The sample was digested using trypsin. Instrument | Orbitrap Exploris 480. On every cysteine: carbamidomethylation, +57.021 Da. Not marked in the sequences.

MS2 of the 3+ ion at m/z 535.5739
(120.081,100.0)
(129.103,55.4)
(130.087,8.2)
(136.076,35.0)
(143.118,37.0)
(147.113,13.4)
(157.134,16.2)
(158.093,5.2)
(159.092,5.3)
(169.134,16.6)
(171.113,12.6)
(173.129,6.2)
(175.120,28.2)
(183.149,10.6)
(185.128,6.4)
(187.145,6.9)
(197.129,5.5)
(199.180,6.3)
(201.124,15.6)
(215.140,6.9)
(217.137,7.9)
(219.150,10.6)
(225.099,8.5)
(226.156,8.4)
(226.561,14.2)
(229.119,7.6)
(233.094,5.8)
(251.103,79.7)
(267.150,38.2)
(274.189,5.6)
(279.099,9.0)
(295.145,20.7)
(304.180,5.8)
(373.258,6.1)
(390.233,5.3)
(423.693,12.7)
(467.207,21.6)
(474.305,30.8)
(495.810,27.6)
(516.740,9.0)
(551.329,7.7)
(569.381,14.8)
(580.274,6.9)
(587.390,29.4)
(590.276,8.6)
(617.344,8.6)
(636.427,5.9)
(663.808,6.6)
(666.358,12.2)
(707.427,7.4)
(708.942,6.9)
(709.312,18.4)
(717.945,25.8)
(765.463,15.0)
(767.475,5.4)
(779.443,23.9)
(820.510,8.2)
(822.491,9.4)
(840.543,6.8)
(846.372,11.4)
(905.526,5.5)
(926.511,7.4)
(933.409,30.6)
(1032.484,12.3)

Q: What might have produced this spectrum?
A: {"DYFFVSHEEFER": "99%"}

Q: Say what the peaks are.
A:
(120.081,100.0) immonium F
(129.103,55.4) unassigned
(130.087,8.2) unassigned
(136.076,35.0) immonium Y
(143.118,37.0) unassigned
(147.113,13.4) unassigned
(157.134,16.2) unassigned
(158.093,5.2) y(1)-NH3
(159.092,5.3) unassigned
(169.134,16.6) unassigned
(171.113,12.6) unassigned
(173.129,6.2) unassigned
(175.120,28.2) y(1)
(183.149,10.6) unassigned
(185.128,6.4) unassigned
(187.145,6.9) unassigned
(197.129,5.5) unassigned
(199.180,6.3) unassigned
(201.124,15.6) unassigned
(215.140,6.9) unassigned
(217.137,7.9) unassigned
(219.150,10.6) unassigned
(225.099,8.5) unassigned
(226.156,8.4) unassigned
(226.561,14.2) unassigned
(229.119,7.6) unassigned
(233.094,5.8) unassigned
(251.103,79.7) a(2)
(267.150,38.2) unassigned
(274.189,5.6) unassigned
(279.099,9.0) b(2)
(295.145,20.7) unassigned
(304.180,5.8) unassigned
(373.258,6.1) unassigned
(390.233,5.3) unassigned
(423.693,12.7) y(6)²⁺
(467.207,21.6) y(7)²⁺
(474.305,30.8) unassigned
(495.810,27.6) unassigned
(516.740,9.0) y(8)²⁺
(551.329,7.7) unassigned
(569.381,14.8) unassigned
(580.274,6.9) y(4)
(587.390,29.4) unassigned
(590.276,8.6) y(9)²⁺
(617.344,8.6) unassigned
(636.427,5.9) unassigned
(663.808,6.6) y(10)²⁺
(666.358,12.2) unassigned
(707.427,7.4) unassigned
(708.942,6.9) unassigned
(709.312,18.4) y(5)
(717.945,25.8) unassigned
(765.463,15.0) unassigned
(767.475,5.4) unassigned
(779.443,23.9) unassigned
(820.510,8.2) unassigned
(822.491,9.4) unassigned
(840.543,6.8) unassigned
(846.372,11.4) y(6)
(905.526,5.5) unassigned
(926.511,7.4) unassigned
(933.409,30.6) y(7)
(1032.484,12.3) y(8)

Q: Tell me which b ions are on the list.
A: b2.

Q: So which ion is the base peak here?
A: The m/z 120.081 peak is immonium F, meaning the immonium ion of phenylalanine.

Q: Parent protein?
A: Guanylate kinase (gmk, H9UER8), residues 63 to 74.

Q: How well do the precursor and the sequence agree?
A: Compared with the calculated m/z (535.5721), the error amounts to +3.5 ppm.